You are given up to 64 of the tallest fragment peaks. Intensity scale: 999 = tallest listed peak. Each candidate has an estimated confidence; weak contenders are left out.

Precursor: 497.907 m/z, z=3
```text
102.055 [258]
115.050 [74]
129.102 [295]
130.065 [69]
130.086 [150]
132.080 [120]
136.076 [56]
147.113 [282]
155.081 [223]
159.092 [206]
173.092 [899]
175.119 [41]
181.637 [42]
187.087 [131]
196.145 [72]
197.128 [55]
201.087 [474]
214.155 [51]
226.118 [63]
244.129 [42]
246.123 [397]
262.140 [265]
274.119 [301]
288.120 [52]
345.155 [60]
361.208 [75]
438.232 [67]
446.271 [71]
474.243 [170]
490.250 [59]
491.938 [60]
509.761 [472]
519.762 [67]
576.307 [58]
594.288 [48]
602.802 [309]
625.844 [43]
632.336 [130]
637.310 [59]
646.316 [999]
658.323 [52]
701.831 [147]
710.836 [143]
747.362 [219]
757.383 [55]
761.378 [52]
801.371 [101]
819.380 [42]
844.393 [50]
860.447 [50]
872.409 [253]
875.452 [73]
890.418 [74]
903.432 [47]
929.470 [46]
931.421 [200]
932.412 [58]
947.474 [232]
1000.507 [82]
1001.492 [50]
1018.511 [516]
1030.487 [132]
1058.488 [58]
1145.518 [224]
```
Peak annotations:
* 147.113 = y1 +K
* 262.140 = y2 +D
* 361.208 = y3 +V
* 490.250 = y4 +E
* 761.378 = y6 +RD
* 860.447 = y7 +V
* 947.474 = y8 +S
* 474.243 = y8²⁺
* 1018.511 = y9 +A
* 509.761 = y9²⁺
* 602.802 = y10²⁺ +W
* 646.316 = y11²⁺ +S
* 710.836 = y12²⁺ +E
* 201.087 = b2 +AE
* 288.120 = b3 +S
* 129.102 = y1-H2O
* 130.086 = y1-NH3
* 244.129 = y2-H2O
* 929.470 = y8-H2O
* 1000.507 = y9-H2O
* 1001.492 = y9-NH3
* 594.288 = y10-NH3²⁺
* 637.310 = y11-H2O²⁺
* 701.831 = y12-H2O²⁺
* 173.092 = a2
* 246.123 = internal SW-CO
* 274.119 = internal SW
* 345.155 = internal SWA
* 102.055 = immonium E
* 159.092 = immonium W
Proposed sequence: AESWASVRDEVDK
Probability: 99%
Mods: none
Share of listed intensity explained: 70%
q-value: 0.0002

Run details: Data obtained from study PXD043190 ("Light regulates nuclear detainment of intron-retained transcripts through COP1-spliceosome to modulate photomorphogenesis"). Sample: Arabidopsis thaliana. Immunoprecipitation of tagged DCS proteins, on-bead Lys-C/trypsin digestion, StageTip cleanup; Easy-nLC 1200 with a 35 cm C18 column, 75 min gradient; Orbitrap Eclipse DDA with HCD fragmentation and ion-trap MS2. The sample: genotype: DCS3 overexpression (HA tag); treatment: immunoprecipitation bait DCS3 (HA tag). The peptides result from digestion with trypsin. Acquired with HCD fragmentation.